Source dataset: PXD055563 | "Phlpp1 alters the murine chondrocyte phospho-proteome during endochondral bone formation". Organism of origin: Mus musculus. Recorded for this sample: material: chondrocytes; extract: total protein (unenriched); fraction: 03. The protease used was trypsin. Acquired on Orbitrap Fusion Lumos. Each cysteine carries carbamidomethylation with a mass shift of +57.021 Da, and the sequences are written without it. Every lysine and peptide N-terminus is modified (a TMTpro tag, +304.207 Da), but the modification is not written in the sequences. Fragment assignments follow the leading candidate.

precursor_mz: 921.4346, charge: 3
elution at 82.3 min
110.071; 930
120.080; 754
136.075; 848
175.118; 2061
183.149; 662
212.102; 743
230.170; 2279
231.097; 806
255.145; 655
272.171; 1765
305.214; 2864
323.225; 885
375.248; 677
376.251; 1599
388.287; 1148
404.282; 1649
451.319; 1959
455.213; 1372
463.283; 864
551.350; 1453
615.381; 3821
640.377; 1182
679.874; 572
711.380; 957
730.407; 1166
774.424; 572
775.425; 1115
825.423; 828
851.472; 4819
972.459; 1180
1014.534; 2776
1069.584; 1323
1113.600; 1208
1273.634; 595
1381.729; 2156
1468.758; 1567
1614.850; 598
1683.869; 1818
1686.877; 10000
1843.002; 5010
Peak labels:
| m/z | ion |
|---|---|
| 175.12 | y1 +R |
| 272.17 | y2 +P |
| 640.38 | y6 |
| 851.47 | y8 +PN |
| 1014.53 | y9 +Y |
| 1113.60 | y10 +V |
| 1273.63 | y11 +C |
| 404.28 | b1 +V |
| 551.35 | b2 +F |
| 711.38 | b3 +C |
| 825.42 | b4 +N |
| 972.46 | b5 +M(+15.99) |
| 255.15 | y2-NH3 |
| 120.08 | immonium F |
| 136.08 | immonium Y |
| 305.21 | intact tag |
Candidates:
- VFCNM(+15.99)ETGETCVYPNPATVPR (confident, 99%)
Chemical formula: C112[13C]7H185N29[15N]2O38S3
Calculated mass: 2761.2834 Da
Precursor mass error: -0.5 ppm
Bond coverage: 12 of 20
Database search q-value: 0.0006
Species: Mus musculus
Observed mass: 2761.282 Da
Stretches of unproven order: E6-T10, P14-N15, P16-V19